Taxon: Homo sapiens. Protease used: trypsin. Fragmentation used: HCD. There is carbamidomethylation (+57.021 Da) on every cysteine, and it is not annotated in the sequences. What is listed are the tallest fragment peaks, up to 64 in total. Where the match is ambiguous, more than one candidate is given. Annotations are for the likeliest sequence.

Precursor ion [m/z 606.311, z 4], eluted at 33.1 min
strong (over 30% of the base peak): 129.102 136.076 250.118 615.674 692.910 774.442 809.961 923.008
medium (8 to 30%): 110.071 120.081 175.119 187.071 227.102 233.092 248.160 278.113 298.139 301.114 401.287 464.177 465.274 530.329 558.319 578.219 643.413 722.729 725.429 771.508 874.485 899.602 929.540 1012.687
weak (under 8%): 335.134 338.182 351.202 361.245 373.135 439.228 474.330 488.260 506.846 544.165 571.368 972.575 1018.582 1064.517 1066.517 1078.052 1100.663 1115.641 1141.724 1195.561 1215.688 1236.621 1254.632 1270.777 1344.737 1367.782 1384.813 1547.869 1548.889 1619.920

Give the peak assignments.
imm(Y) 136.076, y13^2+ 809.961, a2 250.118, y12^2+ 774.442, y15^2+ 923.008, y15^3+ 615.674, y11^2+ 692.910, y6 771.508, y5 643.413, y1 175.119, b2 278.113, y14^2+ 874.485, int(PE) 227.102, int(GE) 187.071, y7 899.602, b5 578.219, y4 530.329, int(PEA) 298.139, y8 1012.687, int(GEN) 301.114, y3 401.287, b4 464.177, y9 1141.724, y8^2+ 506.846, y9^2+ 571.368, int(NEE) 373.135, b3 335.134, y10 1270.777, y11 1384.813, y11-NH3 1367.782, y12 1547.869

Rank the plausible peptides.
1) NYGENPEAYNEELKKLELLR [0.99]

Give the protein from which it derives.
Tyrosine-protein phosphatase non-receptor type 23 (PTPN23, Q9H3S7), residues 33 to 52.